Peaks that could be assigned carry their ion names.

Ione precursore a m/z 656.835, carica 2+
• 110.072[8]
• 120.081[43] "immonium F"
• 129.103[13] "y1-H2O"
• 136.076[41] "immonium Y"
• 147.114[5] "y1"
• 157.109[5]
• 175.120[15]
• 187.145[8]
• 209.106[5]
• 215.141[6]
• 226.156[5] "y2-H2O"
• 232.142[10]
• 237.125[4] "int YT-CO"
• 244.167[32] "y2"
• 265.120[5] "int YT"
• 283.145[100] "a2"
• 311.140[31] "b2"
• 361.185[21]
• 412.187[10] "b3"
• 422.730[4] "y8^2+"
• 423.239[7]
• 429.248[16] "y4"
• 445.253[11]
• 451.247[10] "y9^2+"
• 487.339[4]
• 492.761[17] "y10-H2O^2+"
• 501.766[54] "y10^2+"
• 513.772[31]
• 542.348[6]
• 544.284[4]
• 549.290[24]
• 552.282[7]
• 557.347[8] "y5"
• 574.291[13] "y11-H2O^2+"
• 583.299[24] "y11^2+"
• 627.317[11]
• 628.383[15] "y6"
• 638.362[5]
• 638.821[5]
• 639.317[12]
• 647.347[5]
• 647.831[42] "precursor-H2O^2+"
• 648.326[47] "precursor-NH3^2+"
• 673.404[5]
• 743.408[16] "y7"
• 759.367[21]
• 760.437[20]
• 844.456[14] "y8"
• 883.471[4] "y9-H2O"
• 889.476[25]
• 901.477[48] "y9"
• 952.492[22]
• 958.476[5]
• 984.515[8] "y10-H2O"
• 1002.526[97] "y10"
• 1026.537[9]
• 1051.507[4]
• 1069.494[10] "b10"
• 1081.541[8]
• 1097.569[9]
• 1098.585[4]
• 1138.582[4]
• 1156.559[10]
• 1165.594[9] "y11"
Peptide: FYTGTDAKGQPK (confidence 99%)
Modified residues: none; Elemental formula: C59H89N15O19; Cleavages seen: 10 of 11; Protein: Oligopeptide/dipeptide ABC transporter, periplasmic oligopeptide/dipeptide-binding protein (DVU_0169, Q72FP4); Neutral mass: 1311.655 Da

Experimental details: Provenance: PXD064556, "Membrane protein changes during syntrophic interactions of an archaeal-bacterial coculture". Species in the dataset: Nitratidesulfovibrio vulgaris str. Hildenborough and Methanococcus maripaludis S2. Conditions of this sample: material: whole cells; medium: CCMA medium, anaerobic, 37 °C; time: stationary phase. Proteins were proteolysed with trypsin. Note that the data were acquired on Orbitrap Exploris 480 with HCD fragmentation.